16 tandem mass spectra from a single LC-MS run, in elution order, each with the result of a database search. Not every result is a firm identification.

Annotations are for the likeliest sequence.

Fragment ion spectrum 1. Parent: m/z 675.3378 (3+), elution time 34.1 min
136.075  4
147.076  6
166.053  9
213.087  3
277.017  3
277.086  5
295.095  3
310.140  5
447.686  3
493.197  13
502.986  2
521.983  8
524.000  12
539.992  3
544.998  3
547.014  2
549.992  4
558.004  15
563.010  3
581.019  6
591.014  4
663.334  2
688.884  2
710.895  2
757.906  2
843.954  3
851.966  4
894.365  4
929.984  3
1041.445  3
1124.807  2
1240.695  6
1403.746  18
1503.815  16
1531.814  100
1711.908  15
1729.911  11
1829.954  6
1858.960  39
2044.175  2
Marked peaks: 136.075: imm(Y); 166.053: y1+; 277.086: y2-H2O+; 295.095: y2+; 493.197: y4+; 757.906: b13-NH3++; 929.984: b16++; 1240.695: b11+; 1403.746: b12+; 1503.815: a13+; 1531.814: b13+; 1711.908: b15-H2O+; 1729.911: b15+; 1858.960: b16+
Plausible peptides:
1. KRPSAPFRSNVYQPTEM(+15.99)	probable
Precursor mass error: -1.5 ppm
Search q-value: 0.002
Protein: G-protein coupled receptor family C group 5 member B (GPRC5B, Q9NZH0)

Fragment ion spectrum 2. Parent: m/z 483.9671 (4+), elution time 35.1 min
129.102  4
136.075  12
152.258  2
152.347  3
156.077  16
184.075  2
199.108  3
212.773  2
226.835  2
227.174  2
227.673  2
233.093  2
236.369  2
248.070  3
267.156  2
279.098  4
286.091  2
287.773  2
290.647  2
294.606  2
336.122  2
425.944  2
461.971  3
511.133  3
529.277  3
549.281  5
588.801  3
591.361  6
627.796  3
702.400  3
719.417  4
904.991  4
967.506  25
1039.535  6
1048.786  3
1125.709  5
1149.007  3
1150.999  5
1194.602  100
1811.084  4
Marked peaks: 136.075: imm(Y); 156.077: y1+; 279.098: b2+; 336.122: b3+; 549.281: y8++; 588.801: y9-H2O++; 1194.602: y9+
Plausible peptides:
1. YDGNSSDPENWDRKLH	probable
Precursor mass error: -0.3 ppm
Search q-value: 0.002
Protein: BTB/POZ domain-containing protein 10 (BTBD10, Q9BSF8)

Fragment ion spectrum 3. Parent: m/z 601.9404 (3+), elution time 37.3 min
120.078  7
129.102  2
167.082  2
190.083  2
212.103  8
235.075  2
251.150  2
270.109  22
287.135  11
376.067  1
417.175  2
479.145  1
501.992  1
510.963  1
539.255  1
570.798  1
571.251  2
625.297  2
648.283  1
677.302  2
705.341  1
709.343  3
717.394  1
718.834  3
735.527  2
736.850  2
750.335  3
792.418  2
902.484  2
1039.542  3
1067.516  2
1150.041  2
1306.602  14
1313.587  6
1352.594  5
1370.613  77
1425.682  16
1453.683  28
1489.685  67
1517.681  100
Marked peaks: 120.078: imm(F); 190.083: y2+; 212.103: internal-PN; 235.075: b2+; 270.109: y3-NH3+; 287.135: y3+; 417.175: y4-NH3+; 479.145: b4+; 571.251: b10++; 677.302: b13-NH3++; 750.335: b14-H2O++; 1313.587: b12+; 1352.594: b13-H2O+; 1370.613: b13+; 1453.683: b14-CH4SO+; 1489.685: a14+; 1517.681: b14+
Plausible peptides:
1. SM(+15.99)DEHNAALRTAGFPNG	probable
Precursor mass error: -0.7 ppm
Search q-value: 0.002
Protein: G-protein coupled receptor family C group 5 member B (GPRC5B, Q9NZH0)

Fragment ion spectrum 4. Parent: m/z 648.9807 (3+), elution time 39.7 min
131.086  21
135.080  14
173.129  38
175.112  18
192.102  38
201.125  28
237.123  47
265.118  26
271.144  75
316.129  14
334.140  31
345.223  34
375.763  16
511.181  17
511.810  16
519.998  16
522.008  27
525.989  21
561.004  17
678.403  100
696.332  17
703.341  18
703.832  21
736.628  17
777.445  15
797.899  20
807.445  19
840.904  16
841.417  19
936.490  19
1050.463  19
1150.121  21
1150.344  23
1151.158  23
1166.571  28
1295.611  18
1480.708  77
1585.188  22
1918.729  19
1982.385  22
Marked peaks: 173.129: internal-SL-CO; 201.125: internal-SL; 237.123: a2+; 265.118: b2+; 334.140: b3-H2O+; 345.223: y3+; 678.403: y6+; 703.341: y12-H2O++; 703.832: y12-NH3++; 807.445: y7+; 840.904: y15++; 936.490: y8+; 1166.571: y10+; 1295.611: y11+; 1480.708: y13+
Plausible peptides:
1. YTSLGQETEEEPHVRVA	secure
Precursor mass error: -1.1 ppm
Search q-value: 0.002
Protein: Solute carrier family 35 member F1 (SLC35F1, Q5T1Q4)

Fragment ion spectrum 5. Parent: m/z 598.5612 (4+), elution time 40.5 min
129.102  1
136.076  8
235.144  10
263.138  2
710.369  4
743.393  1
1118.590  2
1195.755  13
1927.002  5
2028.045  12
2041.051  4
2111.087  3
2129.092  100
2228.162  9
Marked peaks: 136.076: imm(Y); 235.144: a2+; 263.138: b2+; 710.369: y20+++; 743.393: y21+++; 1118.590: y11+; 1927.002: y18+; 2028.045: y19+; 2111.087: y20-H2O+; 2129.092: y20+; 2228.162: y21+
Plausible peptides:
1. YVTTSTRTYSLGSALRPSTSRS	uncertain

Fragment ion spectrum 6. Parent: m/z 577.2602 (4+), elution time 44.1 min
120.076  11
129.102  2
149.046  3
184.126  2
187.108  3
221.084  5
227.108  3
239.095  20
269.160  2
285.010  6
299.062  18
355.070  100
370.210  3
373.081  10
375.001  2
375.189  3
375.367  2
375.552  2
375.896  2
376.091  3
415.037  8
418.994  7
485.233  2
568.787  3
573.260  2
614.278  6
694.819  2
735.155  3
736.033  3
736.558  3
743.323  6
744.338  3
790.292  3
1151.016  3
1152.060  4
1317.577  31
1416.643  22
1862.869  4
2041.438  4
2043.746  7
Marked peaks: 269.160: y2+; 370.210: y3+; 485.233: y4+; 614.278: y5+; 743.323: y6+; 1317.577: b12+; 1416.643: b13+
Plausible peptides:
1. LM(+15.99)GGKRDPEDSDVFEEDTHL	probable
Precursor mass error: -2.2 ppm
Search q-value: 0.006
Protein: Podocalyxin-like protein 2 (PODXL2, Q9NZ53)

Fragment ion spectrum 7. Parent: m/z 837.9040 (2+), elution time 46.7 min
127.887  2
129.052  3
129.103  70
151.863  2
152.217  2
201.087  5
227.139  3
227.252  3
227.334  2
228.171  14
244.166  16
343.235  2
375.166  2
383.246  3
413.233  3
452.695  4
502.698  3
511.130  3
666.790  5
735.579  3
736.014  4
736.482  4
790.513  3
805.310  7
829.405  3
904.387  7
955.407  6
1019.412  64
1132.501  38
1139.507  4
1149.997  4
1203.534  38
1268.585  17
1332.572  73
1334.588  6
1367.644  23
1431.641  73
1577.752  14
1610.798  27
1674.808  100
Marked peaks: 201.087: internal-AE; 227.139: y2-NH3+; 228.171: internal-VK; 244.166: y2+; 343.235: y3+; 452.695: b7++; 666.790: b11++; 805.310: b6+; 829.405: precursor-NH3++; 904.387: b7+; 1019.412: b8+; 1132.501: b9+; 1203.534: b10+; 1268.585: b11-CH4SO+; 1332.572: b11+; 1367.644: b12-CH4SO+; 1431.641: b12+; 1674.808: precursor+
Plausible peptides:
1. (+42.01)-SREM(+15.99)QDVDLAEVKP	secure
Precursor mass error: +0.2 ppm
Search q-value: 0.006
Protein: Protein NDRG1 (NDRG1, Q92597)

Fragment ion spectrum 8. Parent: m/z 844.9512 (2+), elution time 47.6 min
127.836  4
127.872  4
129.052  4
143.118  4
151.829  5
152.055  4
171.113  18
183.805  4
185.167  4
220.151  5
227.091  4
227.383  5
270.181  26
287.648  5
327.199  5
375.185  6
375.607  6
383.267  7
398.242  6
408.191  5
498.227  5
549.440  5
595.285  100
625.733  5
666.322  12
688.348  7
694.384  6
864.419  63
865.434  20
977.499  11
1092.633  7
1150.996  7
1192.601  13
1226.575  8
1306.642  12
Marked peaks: 143.118: a2+; 171.113: b2+; 270.181: b3+; 383.267: b4+; 498.227: y5+; 595.285: y6+; 666.322: y7+; 694.384: b8-H2O+; 864.419: y9+; 977.499: y10+; 1192.601: y13+; 1306.642: y14+
Plausible peptides:
1. AVVLNGGTIPTAPPSHTG	secure
Precursor mass error: -0.9 ppm
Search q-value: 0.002
Protein: G-protein coupled receptor family C group 5 member B (GPRC5B, Q9NZH0)

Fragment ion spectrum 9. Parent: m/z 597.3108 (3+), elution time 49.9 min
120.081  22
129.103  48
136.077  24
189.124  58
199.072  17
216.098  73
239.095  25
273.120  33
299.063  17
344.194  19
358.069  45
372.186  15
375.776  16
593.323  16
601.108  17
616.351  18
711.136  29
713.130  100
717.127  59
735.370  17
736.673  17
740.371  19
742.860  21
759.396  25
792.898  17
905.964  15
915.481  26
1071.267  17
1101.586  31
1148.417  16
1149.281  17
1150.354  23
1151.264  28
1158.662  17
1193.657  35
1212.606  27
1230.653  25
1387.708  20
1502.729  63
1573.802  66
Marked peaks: 189.124: y2+; 199.072: b2-NH3+; 216.098: b2+; 273.120: b3+; 344.194: a4+; 372.186: b4+; 593.323: b11++; 742.860: b14-H2O++; 759.396: y14++; 792.898: b15-NH3++; 1502.729: b14+
Plausible peptides:
1. SQGVESVKKEIDDSVLG	probable
Precursor mass error: +0.0 ppm
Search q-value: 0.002
Protein: Mitochondrial import inner membrane translocase subunit TIM44 (TIMM44, O43615)

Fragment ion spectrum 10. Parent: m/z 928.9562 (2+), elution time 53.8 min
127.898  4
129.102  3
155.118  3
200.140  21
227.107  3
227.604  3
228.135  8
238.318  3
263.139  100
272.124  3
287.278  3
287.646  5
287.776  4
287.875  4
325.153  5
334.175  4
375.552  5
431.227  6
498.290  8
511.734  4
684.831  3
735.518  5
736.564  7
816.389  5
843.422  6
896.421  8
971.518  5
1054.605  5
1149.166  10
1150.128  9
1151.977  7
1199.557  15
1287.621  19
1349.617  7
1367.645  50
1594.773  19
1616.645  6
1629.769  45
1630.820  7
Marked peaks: 200.140: a2+; 228.135: b2+; 263.139: y2+; 272.124: internal-PSS; 334.175: y3+; 431.227: y4+; 843.422: y8+; 971.518: y9+; 1287.621: y13+; 1594.773: b17+; 1629.769: y17+
Plausible peptides:
1. NLPSSAGSGDKPLSDPAPF	probable
Precursor mass error: +1.4 ppm
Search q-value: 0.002
Protein: Tumor protein D54 (TPD52L2, O43399)

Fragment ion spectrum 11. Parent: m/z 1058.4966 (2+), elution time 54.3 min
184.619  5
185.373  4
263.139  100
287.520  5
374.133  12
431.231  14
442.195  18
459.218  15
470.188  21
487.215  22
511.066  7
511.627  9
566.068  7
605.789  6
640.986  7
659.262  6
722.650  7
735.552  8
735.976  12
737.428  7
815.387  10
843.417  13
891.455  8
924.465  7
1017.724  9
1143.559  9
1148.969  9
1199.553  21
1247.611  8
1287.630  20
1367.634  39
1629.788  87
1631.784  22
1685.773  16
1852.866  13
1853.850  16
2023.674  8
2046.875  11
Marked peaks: 263.139: y2+; 374.133: b4+; 431.231: y4+; 459.218: a5+; 470.188: b5-NH3+; 487.215: b5+; 815.387: y17++; 843.417: y8+; 1143.559: y11+; 1287.630: y13+; 1629.788: y17+; 1685.773: b18+; 1853.850: b20+
Plausible peptides:
1. GSDNLPSSAGSGDKPLSDPAPF	probable
Precursor mass error: +1.4 ppm
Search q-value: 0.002
Protein: Tumor protein D54 (TPD52L2, O43399)

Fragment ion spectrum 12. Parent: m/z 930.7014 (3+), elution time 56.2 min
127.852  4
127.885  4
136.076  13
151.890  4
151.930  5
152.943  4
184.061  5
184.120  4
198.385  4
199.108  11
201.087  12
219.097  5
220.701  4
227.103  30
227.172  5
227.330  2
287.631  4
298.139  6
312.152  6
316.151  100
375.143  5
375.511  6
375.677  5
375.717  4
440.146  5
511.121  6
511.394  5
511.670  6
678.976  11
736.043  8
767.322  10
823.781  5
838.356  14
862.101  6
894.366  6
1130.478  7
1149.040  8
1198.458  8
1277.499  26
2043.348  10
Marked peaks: 136.076: imm(Y); 199.108: internal-EP-CO; 201.087: y2-H2O+; 219.097: y2+; 227.103: internal-EP; 298.139: y3-H2O+; 312.152: b3+; 316.151: y3+; 440.146: internal-YEM(+15.99); 767.322: b7+; 838.356: b8+; 1130.478: b10+; 1277.499: b11+
Plausible peptides:
1. PVDPDNEAYEM(+15.99)PSEEGYQDYEPEA	probable
Precursor mass error: +0.5 ppm
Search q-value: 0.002
Protein: Alpha-synuclein (SNCA, P37840)

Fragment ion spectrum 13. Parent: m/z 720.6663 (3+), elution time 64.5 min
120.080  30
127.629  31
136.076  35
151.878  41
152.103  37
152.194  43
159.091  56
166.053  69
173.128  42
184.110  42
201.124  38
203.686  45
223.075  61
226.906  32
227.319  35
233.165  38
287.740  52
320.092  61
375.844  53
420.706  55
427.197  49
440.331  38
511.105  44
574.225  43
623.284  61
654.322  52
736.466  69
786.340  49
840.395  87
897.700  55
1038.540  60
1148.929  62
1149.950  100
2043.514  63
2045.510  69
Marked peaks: 136.076: imm(Y); 159.091: imm(W); 166.053: y1+; 223.075: y2+; 320.092: y3-NH3+; 427.197: b4+; 654.322: b6+; 840.395: b7+; 1038.540: b9+
Plausible peptides:
1. PSQNINWVVPEGGGGPAYNGM(+15.99)	probable
Precursor mass error: +1.3 ppm
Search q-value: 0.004
Protein: Electron transfer flavoprotein-ubiquinone oxidoreductase, mitochondrial (ETFDH, Q16134)

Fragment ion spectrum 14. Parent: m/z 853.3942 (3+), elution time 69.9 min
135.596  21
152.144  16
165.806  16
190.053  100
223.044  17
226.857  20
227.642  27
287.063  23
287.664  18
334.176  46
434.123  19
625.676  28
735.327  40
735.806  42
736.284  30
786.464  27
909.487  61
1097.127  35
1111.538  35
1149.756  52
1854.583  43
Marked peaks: 190.053: b1+; 334.176: y3+; 434.123: b3+; 909.487: y8+; 1111.538: y10+
Plausible peptides:
1. (+42.01)-M(+15.99)EDLDQSPLVSSSDSPPRPQPAF	uncertain

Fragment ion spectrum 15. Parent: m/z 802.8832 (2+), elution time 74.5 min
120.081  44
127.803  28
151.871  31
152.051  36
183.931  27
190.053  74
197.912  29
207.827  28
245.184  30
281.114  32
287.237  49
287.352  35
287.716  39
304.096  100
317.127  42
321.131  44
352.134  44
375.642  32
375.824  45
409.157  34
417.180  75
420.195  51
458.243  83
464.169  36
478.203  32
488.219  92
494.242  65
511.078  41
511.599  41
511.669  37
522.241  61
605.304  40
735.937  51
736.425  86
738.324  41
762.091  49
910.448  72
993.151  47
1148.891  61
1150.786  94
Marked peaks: 190.053: b1+; 245.184: y2+; 304.096: b2+; 417.180: b3+; 488.219: b4+
Plausible peptides:
1. (+42.01)-M(+15.99)NLASQSGEAGAGQLL	probable
Precursor mass error: +0.4 ppm
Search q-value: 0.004
Protein: WD repeat domain phosphoinositide-interacting protein 2 (WIPI2, Q9Y4P8)

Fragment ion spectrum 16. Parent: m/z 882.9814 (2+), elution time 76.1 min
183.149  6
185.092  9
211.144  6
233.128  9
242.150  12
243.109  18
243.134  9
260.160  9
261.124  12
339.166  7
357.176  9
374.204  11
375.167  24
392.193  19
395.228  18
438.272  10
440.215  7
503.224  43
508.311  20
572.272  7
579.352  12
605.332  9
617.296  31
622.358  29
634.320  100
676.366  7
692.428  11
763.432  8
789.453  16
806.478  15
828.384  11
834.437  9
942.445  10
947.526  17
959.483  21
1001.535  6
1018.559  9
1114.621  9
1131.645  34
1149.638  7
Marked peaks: 183.149: internal-LP-CO; 185.092: internal-PS; 211.144: internal-LP; 233.128: internal-PY-CO; 242.150: y2-H2O+; 243.109: internal-NQ; 243.134: y2-NH3+; 260.160: y2+; 261.124: internal-PY; 357.176: y3-NH3+; 374.204: y3+; 375.167: internal-PYN; 395.228: internal-LPSP; 438.272: internal-PILN; 440.215: internal-LNPD; 503.224: internal-PYNQ; 508.311: internal-PSPIL; 579.352: b6+; 617.296: y5-NH3+; 622.358: internal-PSPILN; 634.320: y5+; 692.428: b7+; 789.453: b8-NH3+; 806.478: b8+; 959.483: y8+; 1001.535: b10-NH3+; 1018.559: b10+; 1114.621: b11-NH3+; 1131.645: b11+
Plausible peptides:
1. ALPSPILNPDIPYNQL	probable
Precursor mass error: +1.4 ppm
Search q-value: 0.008
Protein: Aldehyde dehydrogenase X, mitochondrial (ALDH1B1, P30837)

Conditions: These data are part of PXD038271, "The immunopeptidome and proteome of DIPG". Source organism: Homo sapiens. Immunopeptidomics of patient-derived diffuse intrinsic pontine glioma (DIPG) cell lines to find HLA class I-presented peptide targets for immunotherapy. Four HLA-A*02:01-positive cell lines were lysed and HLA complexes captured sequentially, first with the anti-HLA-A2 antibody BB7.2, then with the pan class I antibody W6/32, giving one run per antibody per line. The sample: strain: SU-DIPG38; material: cultured cells; health: diffuse intrinsic pontine glioma; medium: tumor stem medium; extract: HLA-A2 peptide pull-down (BB7.2); method: Q Exactive Plus, nanoLC-MS/MS DDA. There was no protease digestion in this experiment.